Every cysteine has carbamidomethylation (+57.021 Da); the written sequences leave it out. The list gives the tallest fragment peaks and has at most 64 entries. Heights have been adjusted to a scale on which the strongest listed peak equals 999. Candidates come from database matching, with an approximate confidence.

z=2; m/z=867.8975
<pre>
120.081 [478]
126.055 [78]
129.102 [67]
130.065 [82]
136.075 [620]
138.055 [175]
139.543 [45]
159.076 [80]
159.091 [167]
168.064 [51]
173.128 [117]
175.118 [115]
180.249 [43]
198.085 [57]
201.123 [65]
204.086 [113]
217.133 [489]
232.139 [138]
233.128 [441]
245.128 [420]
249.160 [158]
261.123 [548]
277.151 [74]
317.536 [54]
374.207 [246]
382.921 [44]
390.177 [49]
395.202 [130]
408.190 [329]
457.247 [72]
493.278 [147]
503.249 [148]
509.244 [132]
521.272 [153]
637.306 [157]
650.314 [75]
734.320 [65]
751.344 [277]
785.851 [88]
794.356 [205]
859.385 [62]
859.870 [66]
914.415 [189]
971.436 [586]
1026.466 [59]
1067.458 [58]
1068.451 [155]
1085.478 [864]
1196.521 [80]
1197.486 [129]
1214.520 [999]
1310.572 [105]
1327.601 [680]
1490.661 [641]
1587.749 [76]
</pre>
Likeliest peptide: FPYLENGYNQNYGR (high)
Modifications: none
Formula: C79H107N21O24
Error: +0.4 ppm
Explained intensity: 85%
Bonds covered: 13 of 13
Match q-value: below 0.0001
Neutral mass: 1733.780 Da
Peaks accounted for: 120.081 imm(F) | 136.075 imm(Y) | 175.118 y1 | 217.133 a2 | 232.139 y2 | 233.128 int. PY-CO | 245.128 b2 | 261.123 int. PY | 374.207 int. PYL | 390.177 b3-H2O | 395.202 y3 | 408.190 b3 | 493.278 a4 | 503.249 int. PYLE | 509.244 y4 | 521.272 b4 | 637.306 y5 | 650.314 b5 | 734.320 y6-NH3 | 751.344 y6 | 785.851 y13-NH3^2 | 794.356 y13^2 | 859.385 precursor-NH3^2 | 914.415 y7 | 971.436 y8 | 1068.451 y9-NH3 | 1085.478 y9 | 1196.521 y10-H2O | 1197.486 y10-NH3 | 1214.520 y10 | 1310.572 y11-NH3 | 1327.601 y11 | 1490.661 y12

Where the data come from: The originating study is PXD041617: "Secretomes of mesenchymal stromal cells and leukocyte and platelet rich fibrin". Organism of origin: Homo sapiens. Experimental condition: material: L-PRF conditioned medium; extract: conditioned medium, 3 kDa ultrafiltration. The protease used was trypsin. Instrument: LTQ Orbitrap Elite, HCD.